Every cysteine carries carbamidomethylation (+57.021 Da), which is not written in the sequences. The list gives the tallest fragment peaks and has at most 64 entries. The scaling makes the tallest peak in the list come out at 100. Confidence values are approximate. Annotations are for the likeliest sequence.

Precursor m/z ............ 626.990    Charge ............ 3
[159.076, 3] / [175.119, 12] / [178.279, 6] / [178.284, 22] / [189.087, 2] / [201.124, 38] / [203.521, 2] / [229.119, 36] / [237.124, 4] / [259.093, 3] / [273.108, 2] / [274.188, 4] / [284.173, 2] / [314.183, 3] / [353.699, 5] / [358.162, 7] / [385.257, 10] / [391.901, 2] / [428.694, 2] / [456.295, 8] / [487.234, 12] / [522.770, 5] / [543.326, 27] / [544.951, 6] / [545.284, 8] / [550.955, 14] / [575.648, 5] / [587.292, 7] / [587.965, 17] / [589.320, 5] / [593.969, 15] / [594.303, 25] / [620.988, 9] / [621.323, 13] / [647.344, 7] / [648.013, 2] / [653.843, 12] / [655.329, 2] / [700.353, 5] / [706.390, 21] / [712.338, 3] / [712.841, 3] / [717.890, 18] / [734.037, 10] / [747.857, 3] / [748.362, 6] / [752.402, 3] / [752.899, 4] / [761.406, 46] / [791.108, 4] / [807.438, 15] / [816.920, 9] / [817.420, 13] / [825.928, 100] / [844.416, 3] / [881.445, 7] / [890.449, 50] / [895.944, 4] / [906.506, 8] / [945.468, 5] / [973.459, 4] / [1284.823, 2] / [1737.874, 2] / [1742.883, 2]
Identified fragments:
ion	m/z
y1 +R	175.119
y3 +PL	385.257
y4 +A	456.295
y5 +S	543.326
y6 +Y	706.390
y6(2+)	353.699
y7 +T	807.438
y8 +V	906.506
y10(2+) +RD	589.320
y11(2+) +E	653.843
y12(2+) +K	717.890
y13(2+) +S	761.406
y14(2+) +E	825.928
y14(3+)	550.955
y15(2+) +E	890.449
y15(3+)	593.969
b2 +VE	229.119
b3 +E	358.162
b8	973.459
b8(2+)	487.234
b10(2+) +VT	587.292
b12(2+) +YS	712.338
b13(2+) +A	747.857
y13-18(2+)	752.402
y13-17(2+)	752.899
y14-18(2+)	816.920
y14-17(2+)	817.420
y15-18(2+)	881.445
b15-17(2+)	844.416
a2	201.124
a8	945.468
precursor-18(3+)	620.988
internal SA	159.076
internal EE	259.093
y15(3+)+i	594.303
precursor-18(3+)+i	621.323
b12(2+)+i	712.841
b13(2+)+i	748.362
Plausible peptides: {"VEESKERDVTYSAPLR": "99%"}
Modifications: none; Molecular formula: C80H131N23O29; Theoretical neutral mass: 1877.9483 Da; Intensity explained: 81%; Cleavages seen: 13 of 15; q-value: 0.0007; Observed mass: 1877.948 Da

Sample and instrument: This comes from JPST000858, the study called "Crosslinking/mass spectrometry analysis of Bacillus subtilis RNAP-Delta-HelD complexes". Sample conditions: organism: Bacillus subtilis; material: purified RNA polymerase complex; genotype: RNAP from helD and rpoE (delta) deletion strain; treatment: HelD added; extract: SEC-enriched crosslinked peptides; fraction: SEC fraction 9. The digest was prepared with trypsin. Analysis was carried out on Orbitrap Fusion Lumos.